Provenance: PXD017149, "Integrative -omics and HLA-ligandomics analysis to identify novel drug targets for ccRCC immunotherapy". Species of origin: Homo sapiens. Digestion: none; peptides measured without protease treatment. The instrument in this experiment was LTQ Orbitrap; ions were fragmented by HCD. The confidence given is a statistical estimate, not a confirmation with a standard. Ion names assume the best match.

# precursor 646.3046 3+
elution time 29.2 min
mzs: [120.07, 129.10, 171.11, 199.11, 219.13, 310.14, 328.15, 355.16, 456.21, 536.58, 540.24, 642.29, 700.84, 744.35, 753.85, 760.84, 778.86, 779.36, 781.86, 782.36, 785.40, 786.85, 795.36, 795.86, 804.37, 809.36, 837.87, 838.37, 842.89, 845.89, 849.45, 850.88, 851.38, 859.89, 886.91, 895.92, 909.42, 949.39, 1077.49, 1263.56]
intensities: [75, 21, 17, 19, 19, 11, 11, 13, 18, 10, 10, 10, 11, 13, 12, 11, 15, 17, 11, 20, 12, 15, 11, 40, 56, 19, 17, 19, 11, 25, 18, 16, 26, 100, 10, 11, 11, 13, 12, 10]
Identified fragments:
y1	120.07
a2	171.11
b2	199.11
y2	219.13
b3-18	310.14
b3	328.15
internal-PEQ	355.16
b4	456.21
b5	642.29
b11^2	700.84
b12^2	744.35
b13-18^2	786.85
b13^2	795.86
b14-18^2	850.88
b14-17^2	851.38
b14^2	859.89
b15^2	909.42
Assignment: TPEQWKSHRSYSCQVT
How sure: 99%
Alternative assignments: n/a
Modifications: none | Elemental formula: C83H125N25O27S | Monoisotopic mass: 1935.8897 Da | Precursor mass error: +1.1 ppm | Bonds covered: 9 of 15 | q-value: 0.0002 | Observed mass: 1935.892 Da